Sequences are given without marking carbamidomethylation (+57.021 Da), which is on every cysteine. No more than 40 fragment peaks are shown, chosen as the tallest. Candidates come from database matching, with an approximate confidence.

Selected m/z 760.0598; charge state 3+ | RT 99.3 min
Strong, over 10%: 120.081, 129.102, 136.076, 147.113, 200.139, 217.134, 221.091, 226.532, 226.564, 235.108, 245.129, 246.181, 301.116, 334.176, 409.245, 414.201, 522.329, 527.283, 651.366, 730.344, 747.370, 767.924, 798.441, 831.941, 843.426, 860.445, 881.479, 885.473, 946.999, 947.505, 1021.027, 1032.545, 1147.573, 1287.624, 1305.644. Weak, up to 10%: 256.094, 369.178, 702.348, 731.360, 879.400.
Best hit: YGLLGENILGTDFSFELYVK
Estimated confidence: high, 99%
Modifications: none
Elemental formula: C108H160N22O32
Bonds covered: 14 of 19
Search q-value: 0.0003
Measured neutral mass: 2277.158 Da
Order taken from the database: Y1-G2, L4-N7, G10-T11
Interpreted peaks: [(120.081, "imm. F"), (129.102, "y1-18"), (136.076, "imm. Y"), (147.113, "y1"), (221.091, "b2"), (235.108, "int. FS"), (246.181, "y2"), (301.116, "int. GEN"), (334.176, "b3"), (409.245, "y3"), (414.201, "int. LGEN"), (522.329, "y4"), (651.366, "y5"), (730.344, "b7-17"), (747.370, "b7"), (798.441, "y6"), (843.426, "b8-17"), (860.445, "b8"), (885.473, "y7"), (1021.027, "y18-17^2"), (1032.545, "y8"), (1147.573, "y9"), (1287.624, "y11-18"), (1305.644, "y11")]

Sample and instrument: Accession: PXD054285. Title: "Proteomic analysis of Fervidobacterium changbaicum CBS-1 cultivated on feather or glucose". The sample derives from Fervidobacterium changbaicum. Sample details: strain: CBS-1; genome: CP026721. The protein sample was treated with trypsin for digestion. Instrument for these spectra: Orbitrap Exploris 480.